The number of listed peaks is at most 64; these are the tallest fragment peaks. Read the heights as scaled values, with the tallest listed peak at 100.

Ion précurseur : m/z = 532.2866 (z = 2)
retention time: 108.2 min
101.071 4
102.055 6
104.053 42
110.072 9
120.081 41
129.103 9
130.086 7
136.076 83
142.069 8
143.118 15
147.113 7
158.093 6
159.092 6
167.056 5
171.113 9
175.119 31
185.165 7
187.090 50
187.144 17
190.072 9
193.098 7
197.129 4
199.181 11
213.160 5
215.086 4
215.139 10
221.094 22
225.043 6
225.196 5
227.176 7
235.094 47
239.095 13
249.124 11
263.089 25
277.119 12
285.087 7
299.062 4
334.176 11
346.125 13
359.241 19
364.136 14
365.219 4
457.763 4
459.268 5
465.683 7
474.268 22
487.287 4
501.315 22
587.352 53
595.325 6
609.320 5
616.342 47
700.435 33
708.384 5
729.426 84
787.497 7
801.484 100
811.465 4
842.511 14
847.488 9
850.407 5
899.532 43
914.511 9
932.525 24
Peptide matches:
1. MMTLIDLAR (98%)
Modifications: none
Calculated monoisotopic mass: 1062.5566 Da
Bond coverage: 7 of 8
Order not fixed by the main ion series: L7-A8
Fragment assignments: 104.05: imm(M) | 158.09: y1-17 | 175.12: y1 | 235.09: a2 | 263.09: b2 | 346.13: b3-18 | 359.24: y3 | 364.14: b3 | 457.76: y8-18^2 | 474.27: y4 | 587.35: y5 | 700.44: y6 | 801.48: y7 | 914.51: y8-18 | 932.53: y8

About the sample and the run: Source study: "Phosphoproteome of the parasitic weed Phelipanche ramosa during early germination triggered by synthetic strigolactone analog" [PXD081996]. Phenol protein extraction with phosphatase inhibitors, SP3 trypsin digestion, TiO2 phosphopeptide enrichment; nanoLC (PepMap Neo C18, 120 min gradient) on Orbitrap Exploris 240, data-dependent HCD, label-free. Recorded for this sample: organism: Phelipanche ramosa; material: seeds. The enzyme used for digestion was trypsin. The instrument in this experiment was Orbitrap Exploris 240; ions were fragmented by HCD.